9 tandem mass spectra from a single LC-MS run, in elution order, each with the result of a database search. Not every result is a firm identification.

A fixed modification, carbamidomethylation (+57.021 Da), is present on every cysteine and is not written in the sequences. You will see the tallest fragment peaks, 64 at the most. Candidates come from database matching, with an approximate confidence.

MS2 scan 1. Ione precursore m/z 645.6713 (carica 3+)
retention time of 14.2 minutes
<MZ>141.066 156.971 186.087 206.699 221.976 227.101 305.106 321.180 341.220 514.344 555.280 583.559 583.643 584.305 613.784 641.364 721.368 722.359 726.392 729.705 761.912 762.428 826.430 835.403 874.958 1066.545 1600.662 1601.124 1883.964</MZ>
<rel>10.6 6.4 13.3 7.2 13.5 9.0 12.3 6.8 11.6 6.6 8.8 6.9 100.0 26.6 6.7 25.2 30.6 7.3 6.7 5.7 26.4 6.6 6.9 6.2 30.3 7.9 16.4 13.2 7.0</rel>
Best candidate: ANPEAEKKPEQAPPATQK selected as M+1, probability 0.90
Calculated monoisotopic mass: 1932.9905 Da | Organism: Psylliodes chrysocephalus
Fragment ions: y16^3 (583.643), y16^2 (874.958), y14^2 (761.912), y6 (641.364), b2 (186.087), y10 (1066.545), y15^2 (826.430), y6^2 (321.180), y13^2 (726.392)

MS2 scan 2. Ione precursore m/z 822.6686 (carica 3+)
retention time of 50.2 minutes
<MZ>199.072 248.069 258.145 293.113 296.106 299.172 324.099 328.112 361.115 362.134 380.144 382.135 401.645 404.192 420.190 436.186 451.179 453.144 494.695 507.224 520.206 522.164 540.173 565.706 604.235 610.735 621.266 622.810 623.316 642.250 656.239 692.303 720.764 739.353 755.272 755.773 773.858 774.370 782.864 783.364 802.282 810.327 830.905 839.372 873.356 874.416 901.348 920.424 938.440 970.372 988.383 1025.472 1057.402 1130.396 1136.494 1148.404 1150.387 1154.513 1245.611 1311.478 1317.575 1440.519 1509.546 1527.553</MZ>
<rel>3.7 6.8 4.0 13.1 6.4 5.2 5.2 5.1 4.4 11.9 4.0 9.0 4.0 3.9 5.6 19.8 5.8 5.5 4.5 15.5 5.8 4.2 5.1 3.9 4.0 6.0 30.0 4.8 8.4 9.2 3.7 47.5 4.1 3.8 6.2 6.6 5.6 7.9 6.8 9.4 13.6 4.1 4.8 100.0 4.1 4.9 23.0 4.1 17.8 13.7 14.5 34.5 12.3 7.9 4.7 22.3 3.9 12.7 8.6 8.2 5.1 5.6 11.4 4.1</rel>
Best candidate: DEHPYCVSCYESVFANACEK selected as M+1, probability 0.99
Calculated monoisotopic mass: 2463.9770 Da | Organism: Psylliodes chrysocephalus
Fragment ions: y7 (839.372), y6 (692.303), y9 (1025.472), y5 (621.266), b7 (901.348), b9 (1148.404), y3 (436.186), y8 (938.440), y4 (507.224), b8 (988.383), b8-H2O (970.372), b6 (802.282), internal YE (293.113), y10 (1154.513), internal YES-H2O (362.134), b12-H2O (1509.546), b5 (642.250), b3 (382.135), b10 (1311.478), b9-H2O (1130.396), internal SC (248.069), b12-H2O^2 iso1 (755.773), internal YC-CO (296.106), b12-H2O^2 (755.272), b7^2 (451.179), y7^2 (420.190), b11 (1440.519), internal CYE (453.144), internal YC (324.099), y11 (1317.575), internal SCYE (540.173), y10-H2O (1136.494), b8^2 (494.695), internal ACE (361.115), y8-H2O (920.424), b12 (1527.553), a7 (873.356), b11^2 (720.764), b6^2 (401.645), internal YES (380.144), y5-NH3 (604.235), y2-H2O (258.145), internal FANA (404.192), b9-H2O^2 (565.706), b10^2 (656.239)

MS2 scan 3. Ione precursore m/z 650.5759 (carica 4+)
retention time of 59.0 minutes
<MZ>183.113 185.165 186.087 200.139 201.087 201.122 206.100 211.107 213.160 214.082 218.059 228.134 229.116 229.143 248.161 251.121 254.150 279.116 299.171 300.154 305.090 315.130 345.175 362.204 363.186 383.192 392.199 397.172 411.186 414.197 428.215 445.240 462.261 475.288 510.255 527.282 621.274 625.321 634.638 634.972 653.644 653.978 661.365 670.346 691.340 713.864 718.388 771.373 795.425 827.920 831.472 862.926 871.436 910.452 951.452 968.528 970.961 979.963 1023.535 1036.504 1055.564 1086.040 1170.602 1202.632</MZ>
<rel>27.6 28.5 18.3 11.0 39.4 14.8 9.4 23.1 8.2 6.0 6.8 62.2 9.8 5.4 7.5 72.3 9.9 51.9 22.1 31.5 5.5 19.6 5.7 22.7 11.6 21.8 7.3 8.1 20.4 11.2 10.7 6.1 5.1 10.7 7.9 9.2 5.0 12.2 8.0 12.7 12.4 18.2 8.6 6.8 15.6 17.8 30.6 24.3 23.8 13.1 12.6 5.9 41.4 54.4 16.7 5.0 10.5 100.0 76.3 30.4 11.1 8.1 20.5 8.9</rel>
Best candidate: LNAEVIGCSIDSHFSHLGWINTK selected as M+1, probability 0.99
Calculated monoisotopic mass: 2597.2697 Da | Organism: Psylliodes chrysocephalus
Fragment ions: y17^2 (979.963), b2 (228.134), y15^2 (871.436), internal AE (201.087), internal AEV (300.154), y6 (718.388), y18^2 (1036.504), internal VI-CO (185.165), internal SI-H2O (183.113), y13^2 (771.373), b2-NH3 (211.107), y3 (362.204), b3 (299.171), b4-NH3 (411.186), internal NAE (315.130), internal NA (186.087), y17^3 iso1 (653.978), y12^2 (713.864), y16^2 (951.452), y18^3 (691.340), internal SI (201.122), y14^2 (827.920), y16^3 iso1 (634.972), y7 (831.472), y17^3 (653.644), internal NAEV (414.197), y9 (1055.564), a2 (200.139), b4 (428.215), y4 (475.288), y17-H2O^2 (970.961), b5 (527.282), y10 (1202.632), y5 (661.365), internal VI (213.160), y19^2 (1086.040), y16^3 (634.638), b5-NH3 (510.255), y2 (248.161), internal GC (218.059), y11^2 (670.346), y15-NH3^2 (862.926), y3-NH3 (345.175), internal GCS (305.090), y4-H2O^2 (229.143), y8 (968.528)

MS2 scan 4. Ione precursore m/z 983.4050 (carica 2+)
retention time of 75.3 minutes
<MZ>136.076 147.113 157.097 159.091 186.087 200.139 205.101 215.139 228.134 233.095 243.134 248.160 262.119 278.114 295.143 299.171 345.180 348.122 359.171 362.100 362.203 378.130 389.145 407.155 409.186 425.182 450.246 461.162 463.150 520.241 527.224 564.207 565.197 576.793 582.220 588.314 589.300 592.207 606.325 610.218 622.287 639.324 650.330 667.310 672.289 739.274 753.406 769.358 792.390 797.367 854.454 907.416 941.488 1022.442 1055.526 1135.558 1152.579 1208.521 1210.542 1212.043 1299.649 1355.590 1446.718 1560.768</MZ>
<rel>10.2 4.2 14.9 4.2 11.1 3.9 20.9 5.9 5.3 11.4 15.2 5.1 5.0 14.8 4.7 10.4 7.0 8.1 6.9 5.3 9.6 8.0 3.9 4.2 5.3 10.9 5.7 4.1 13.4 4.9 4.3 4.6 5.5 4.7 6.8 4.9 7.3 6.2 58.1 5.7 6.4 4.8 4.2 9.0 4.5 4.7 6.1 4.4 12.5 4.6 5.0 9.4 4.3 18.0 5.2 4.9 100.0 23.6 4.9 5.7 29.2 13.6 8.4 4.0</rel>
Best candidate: TMDDFFWDDGEPFNTK selected as M+1, probability 0.99
Calculated monoisotopic mass: 1963.7934 Da | Organism: Psylliodes chrysocephalus
Fragment ions: y5 (606.325), y10 (1208.521), a2 (205.101), y9 (1022.442), y11 (1355.590), b4 (463.150), y7 (792.390), b2 (233.095), y3 (362.203), y8 (907.416), b3 (348.122), internal DDF (378.130), y5-NH3 (589.300), y3-NH3 (345.180), internal PFN (359.171), a5 (582.220), b5-H2O (592.207), b5 (610.218), internal MDD (362.100), y2 (248.160), y5-H2O (588.314), b6-H2O (739.274), internal FWDD (564.207), immonium W (159.091), y1 (147.113)

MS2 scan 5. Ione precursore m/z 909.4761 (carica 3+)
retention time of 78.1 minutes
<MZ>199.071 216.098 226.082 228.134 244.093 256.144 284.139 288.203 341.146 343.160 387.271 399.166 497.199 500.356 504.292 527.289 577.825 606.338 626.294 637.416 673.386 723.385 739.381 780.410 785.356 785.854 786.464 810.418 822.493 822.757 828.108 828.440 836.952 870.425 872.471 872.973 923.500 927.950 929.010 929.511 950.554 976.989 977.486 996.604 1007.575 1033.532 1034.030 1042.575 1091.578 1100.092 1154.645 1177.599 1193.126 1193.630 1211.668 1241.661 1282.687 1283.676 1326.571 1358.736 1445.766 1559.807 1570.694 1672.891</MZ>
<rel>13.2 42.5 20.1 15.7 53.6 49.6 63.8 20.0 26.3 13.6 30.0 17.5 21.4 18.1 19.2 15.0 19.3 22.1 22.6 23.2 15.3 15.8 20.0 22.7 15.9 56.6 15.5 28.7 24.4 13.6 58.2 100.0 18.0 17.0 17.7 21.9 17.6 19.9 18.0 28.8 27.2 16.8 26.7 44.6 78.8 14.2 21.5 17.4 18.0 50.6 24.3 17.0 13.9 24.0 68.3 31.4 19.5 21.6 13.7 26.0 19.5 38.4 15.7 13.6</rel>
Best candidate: NEPWN[Deamidated]GGILAINSFGFGGANAHIVLR selected as M+1, probability 0.85
Calculated monoisotopic mass: 2724.3772 Da | Organism: Psylliodes chrysocephalus
Fragment ions: y16-NH3^2 (828.440), y10 (1007.575), y12 (1211.668), internal PW (284.139), y24^3 (828.108), b2 (244.093), y22^2 (1100.092), internal PW-CO (256.144), a2 (216.098), y15 (1559.807), y24^2 (1241.661), y3 (387.271), y18^2 iso1 (929.511), y9 (950.554), b3 (341.146), y13 (1358.736), y7 (822.493), y11 (1154.645), y23^2 iso1 (1193.630), y5 (637.416), y15^2 (780.410), internal PWN[Deamidated]GGI (626.294), y12^2 (606.338), y17^2 iso1 (872.973), b2-H2O (226.082), y2 (288.203), y14 (1445.766), y11^2 (577.825), y10^2 (504.292), y4 (500.356), y18^2 (929.010), y22-NH3^2 (1091.578), y16^2 (836.952), y17^2 (872.471), internal PWN[Deamidated] (399.166), y21^2 (1042.575), y14^2 (723.385), internal IN (228.134), y23^2 (1193.126), internal N[Deamidated]GGI (343.160), y16 (1672.891)

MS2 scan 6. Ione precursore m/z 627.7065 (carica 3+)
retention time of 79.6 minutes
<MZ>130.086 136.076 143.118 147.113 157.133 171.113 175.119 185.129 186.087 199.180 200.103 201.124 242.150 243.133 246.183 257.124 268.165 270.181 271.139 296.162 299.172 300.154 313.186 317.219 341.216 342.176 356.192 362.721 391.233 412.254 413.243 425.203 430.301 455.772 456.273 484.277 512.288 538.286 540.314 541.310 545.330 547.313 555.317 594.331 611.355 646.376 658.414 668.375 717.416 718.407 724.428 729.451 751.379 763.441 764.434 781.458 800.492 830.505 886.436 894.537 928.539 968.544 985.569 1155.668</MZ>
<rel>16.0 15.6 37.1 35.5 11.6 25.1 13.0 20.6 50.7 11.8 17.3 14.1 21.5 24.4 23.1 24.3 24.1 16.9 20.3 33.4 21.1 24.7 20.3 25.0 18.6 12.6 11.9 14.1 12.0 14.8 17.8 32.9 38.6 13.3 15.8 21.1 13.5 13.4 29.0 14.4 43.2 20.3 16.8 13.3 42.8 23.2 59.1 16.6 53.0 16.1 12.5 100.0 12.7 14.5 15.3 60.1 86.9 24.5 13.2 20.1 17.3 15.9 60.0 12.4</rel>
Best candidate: VGIAAQALGIGQAALDLAVK selected as M+2, probability 0.99
Calculated monoisotopic mass: 1878.0938 Da | Organism: Psylliodes chrysocephalus
Fragment ions: y7 (729.451), y8 (800.492), b9 (781.458), y10 (985.569), y6 (658.414), internal GQ (186.087), y5 (545.330), b7 (611.355), y4 (430.301), internal GI-CO (143.118), y1 (147.113), b6 (540.314), internal GI (171.113), y3 (317.219), internal ALD (300.154), internal GQA (257.124), y2 (246.183), internal GIA (242.150), internal IGQ (299.172), y10-H2O^2 (484.277), internal IA (185.129), internal AAQ (271.139), internal QAL (313.186), b10 (894.537), b4 (341.216), internal ALDL (413.243), y9 (928.539), internal AQ (200.103), b3 (270.181), y1-NH3 (130.086), y10-NH3 (968.544), y9-H2O^2 iso1 (456.273), b9-NH3 (764.434), b5 (412.254), b9-H2O (763.441), y11-NH3^2 (541.310), b7-NH3 (594.331), y9-H2O^2 (455.772), internal AAQA (342.176), b8 (724.428), y12 (1155.668), internal GIGQ (356.192), internal IA-CO (157.133)

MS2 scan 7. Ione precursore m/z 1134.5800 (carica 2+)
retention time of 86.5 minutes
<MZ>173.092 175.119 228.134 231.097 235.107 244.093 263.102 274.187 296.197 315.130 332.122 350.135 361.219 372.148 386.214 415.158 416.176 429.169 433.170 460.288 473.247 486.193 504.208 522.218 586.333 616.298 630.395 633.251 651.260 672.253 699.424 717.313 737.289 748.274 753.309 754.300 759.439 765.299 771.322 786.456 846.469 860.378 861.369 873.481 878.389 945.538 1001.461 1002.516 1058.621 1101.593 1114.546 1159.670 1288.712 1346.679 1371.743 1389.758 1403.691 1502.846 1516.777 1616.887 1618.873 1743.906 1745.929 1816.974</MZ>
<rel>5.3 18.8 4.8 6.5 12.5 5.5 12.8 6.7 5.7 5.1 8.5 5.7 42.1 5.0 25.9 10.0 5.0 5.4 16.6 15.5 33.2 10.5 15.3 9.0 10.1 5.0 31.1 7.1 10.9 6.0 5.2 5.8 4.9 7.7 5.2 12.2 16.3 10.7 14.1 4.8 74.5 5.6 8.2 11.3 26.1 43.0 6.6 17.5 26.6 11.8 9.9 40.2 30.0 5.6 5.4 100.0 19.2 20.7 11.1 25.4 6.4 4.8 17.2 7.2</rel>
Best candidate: DFSTAENITETLVSEGLVSVR selected as M+1, probability 0.99
Calculated monoisotopic mass: 2266.1329 Da | Organism: Psylliodes chrysocephalus
Fragment ions: y13 (1389.758), y8 (846.469), y9 (945.538), y3 (361.219), y11 (1159.670), y6 (630.395), y12 (1288.712), y10 (1058.621), b8 (878.389), y15 (1616.887), y14 (1502.846), y1 (175.119), y16 (1745.929), b4-H2O (433.170), y7 (759.439), y4 (460.288), b5-H2O (504.208), b2 (263.102), a2 (235.107), b6 (651.260), b7 (765.299), b5 (522.218), b3-H2O (332.122), b8-NH3 (861.369), b7-NH3 (748.274), y17 (1816.974), b6-H2O (633.251), y2 (274.187), internal TE (231.097), b3 (350.135), b8-H2O (860.378), internal EN (244.093), y13-H2O (1371.743), internal TA (173.092), internal AEN (315.130), internal TAEN (416.176), internal NI (228.134)

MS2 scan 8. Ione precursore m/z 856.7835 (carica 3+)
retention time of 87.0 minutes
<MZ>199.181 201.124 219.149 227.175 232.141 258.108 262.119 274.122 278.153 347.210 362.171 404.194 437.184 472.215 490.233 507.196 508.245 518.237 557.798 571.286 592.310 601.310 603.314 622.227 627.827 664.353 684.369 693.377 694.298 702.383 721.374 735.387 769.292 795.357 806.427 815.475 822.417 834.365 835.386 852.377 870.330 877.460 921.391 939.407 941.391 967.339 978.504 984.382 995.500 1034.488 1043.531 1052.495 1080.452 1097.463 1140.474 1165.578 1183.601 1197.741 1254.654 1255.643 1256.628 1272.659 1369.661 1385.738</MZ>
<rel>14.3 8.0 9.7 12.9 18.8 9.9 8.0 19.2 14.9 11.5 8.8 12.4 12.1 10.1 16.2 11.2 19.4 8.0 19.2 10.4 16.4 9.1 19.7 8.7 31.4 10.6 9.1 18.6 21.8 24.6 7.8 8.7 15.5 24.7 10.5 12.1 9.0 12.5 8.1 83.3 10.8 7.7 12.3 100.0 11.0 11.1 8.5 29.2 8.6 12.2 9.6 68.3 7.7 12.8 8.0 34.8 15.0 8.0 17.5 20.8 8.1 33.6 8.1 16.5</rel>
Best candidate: FGGIDIVINNASAIILSGTGETEM[Oxidation]K selected as M+2, probability 0.80
Fragment ions: b13 (1272.659), b7 (702.383), b13-NH3 (1255.643), b6 (603.314), b13-H2O (1254.654), b14 (1385.738), b5 (490.233), b12-H2O (1183.601), b8 (815.475), b5-H2O (472.215), b7-H2O (684.369), b3 (262.119)

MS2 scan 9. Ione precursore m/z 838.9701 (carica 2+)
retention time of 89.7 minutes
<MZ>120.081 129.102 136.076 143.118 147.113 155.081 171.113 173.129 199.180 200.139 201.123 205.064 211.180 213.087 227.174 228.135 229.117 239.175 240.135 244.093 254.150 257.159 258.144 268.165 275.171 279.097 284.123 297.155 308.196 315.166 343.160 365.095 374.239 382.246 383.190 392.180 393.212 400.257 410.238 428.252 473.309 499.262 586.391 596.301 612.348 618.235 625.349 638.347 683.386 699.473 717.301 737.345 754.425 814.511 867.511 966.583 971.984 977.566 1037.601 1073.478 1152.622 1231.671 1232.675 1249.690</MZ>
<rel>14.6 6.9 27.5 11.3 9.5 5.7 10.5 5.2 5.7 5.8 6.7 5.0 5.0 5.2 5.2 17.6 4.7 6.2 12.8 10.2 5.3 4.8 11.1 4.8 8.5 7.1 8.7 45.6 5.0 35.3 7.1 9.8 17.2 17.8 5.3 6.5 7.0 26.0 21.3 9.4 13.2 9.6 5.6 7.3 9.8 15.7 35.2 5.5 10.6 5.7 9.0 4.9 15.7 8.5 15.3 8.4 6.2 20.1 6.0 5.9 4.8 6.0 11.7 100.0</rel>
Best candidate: GIGSIPDAVLAALTNHK, probability 0.99
Calculated monoisotopic mass: 1675.9257 Da | Organism: Psylliodes chrysocephalus | Peptide ends: one end was not made by the enzyme
Fragment ions: y12 (1249.690), b4-H2O (297.155), b4 (315.166), y12^2 (625.349), a5 (400.257), b5-H2O (410.238), b3 (228.135), y7 (754.425), y8 (867.511), internal IGS-H2O (240.135), y12-NH3 (1232.675), a2 (143.118), internal IGS (258.144), y6 (683.386), b2 (171.113), y5 (612.348), y4 (499.262), y1 (147.113), b5 (428.252), internal PDA (284.123), y9 (966.583), y1-H2O (129.102), internal SI (201.123), y12-H2O (1231.671), y10 (1037.601), a3 (200.139), internal PDAV (383.190), internal PD (213.087), internal SI-CO (173.129), y11 (1152.622)

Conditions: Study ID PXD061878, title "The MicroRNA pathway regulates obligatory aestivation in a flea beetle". Sample: Psylliodes chrysocephalus. Recorded for this sample: material: whole body, adult females (pool of 4). Peptides were generated by digestion with trypsin. Measured on Q Exactive (HCD).